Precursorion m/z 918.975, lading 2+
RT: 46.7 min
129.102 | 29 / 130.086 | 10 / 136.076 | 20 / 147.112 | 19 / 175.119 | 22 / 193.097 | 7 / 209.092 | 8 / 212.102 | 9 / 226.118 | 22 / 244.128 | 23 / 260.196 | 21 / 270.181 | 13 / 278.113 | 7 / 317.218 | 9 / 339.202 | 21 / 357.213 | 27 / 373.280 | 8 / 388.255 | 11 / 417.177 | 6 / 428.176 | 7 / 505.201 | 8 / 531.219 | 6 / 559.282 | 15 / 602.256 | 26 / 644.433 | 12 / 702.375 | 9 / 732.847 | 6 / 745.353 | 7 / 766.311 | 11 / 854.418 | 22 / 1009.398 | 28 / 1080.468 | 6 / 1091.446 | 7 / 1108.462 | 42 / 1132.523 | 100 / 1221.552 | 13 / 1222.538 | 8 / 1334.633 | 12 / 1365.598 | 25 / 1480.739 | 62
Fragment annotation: 147.11 y1, 260.20 y2, 373.28 y3, 1480.74 y13, 244.13 b2, 357.21 b3, 1365.60 b12, 129.10 y1-H2O, 130.09 y1-NH3, 226.12 b2-H2O, 339.20 b3-H2O, 428.18 int PNTD
Putative IDs:
#1 DKLPNTDSNHNEVILK: fairly high, 90%
Mods: none | Formula: C78H129N23O28 | Share of listed intensity explained: 38% | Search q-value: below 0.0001 | Order not shown by the fragments: D1-K2, P4-E12

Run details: The biological source of the sample is Schistosoma mansoni. Sample details: material: male posterior third (back end); time: adult, 45 days after mouse infection; sex: male. The protease here was trypsin.